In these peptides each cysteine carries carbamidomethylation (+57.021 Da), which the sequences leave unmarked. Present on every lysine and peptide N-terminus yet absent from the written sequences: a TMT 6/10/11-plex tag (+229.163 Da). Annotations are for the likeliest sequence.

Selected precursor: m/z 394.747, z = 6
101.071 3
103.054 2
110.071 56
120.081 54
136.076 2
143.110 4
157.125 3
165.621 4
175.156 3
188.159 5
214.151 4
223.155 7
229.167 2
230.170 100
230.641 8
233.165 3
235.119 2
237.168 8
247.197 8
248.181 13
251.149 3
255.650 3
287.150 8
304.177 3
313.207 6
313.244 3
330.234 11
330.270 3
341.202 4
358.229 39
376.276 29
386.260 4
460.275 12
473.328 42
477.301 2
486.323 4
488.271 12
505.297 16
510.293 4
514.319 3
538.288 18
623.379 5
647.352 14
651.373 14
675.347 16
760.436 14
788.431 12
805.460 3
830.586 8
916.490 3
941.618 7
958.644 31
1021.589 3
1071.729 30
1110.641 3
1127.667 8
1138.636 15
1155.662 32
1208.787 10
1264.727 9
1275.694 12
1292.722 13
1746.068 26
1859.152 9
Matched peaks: 376.276 (y1 +K), 473.328 (y2 +P), 237.168 (y2++), 830.586 (y3 +K), 958.644 (y4 +Q), 1071.729 (y5 +I), 1208.787 (y6 +H), 1746.068 (y10), 1859.152 (y11 +L), 358.229 (b1 +Q), 505.297 (b2 +F), 1155.662 (b7), 1292.722 (b8 +H), 941.618 (y4-NH3), 488.271 (b2-NH3), 1138.636 (b7-NH3), 1275.694 (b8-NH3), 330.234 (a1), 477.301 (a2), 1127.667 (a7), 1264.727 (a8), 223.155 (internal HI-CO), 235.119 (internal PH), 251.149 (internal HI), 304.177 (internal FR), 486.323 (internal QK), 538.288 (internal FRPH), 101.071 (imm(Q)), 110.071 (imm(H)), 120.081 (imm(F)), 230.170 (cleaved tag)
Matches:
* QFLFRPHHIQKPK (0.99)
Modified residues: only the fixed ones | Elemental formula: C104[13C]12H182N27[15N]3O22 | Monoisotopic mass: 2362.4359 Da | Matched intensity: 76% | Bond coverage: 9 of 12 | Protein match: Ubiquitin-like modifier-activating enzyme 6 (UBA6, A0AVT1) | Position in protein: 509-521 | Taxon: Homo sapiens | Stretches of unproven order: F4-H7

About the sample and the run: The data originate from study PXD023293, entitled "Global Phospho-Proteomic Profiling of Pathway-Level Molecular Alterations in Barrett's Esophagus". The sample was sourced from Homo sapiens. Sample conditions: material: esophageal biopsy; multiplexed: Barrett's esophagus, paired adjacent normal and non-Barrett's control biopsies. Proteolysis: trypsin. Acquired on Q Exactive HF-X. The software merged each recognised isotope cluster into one peak at charge 1.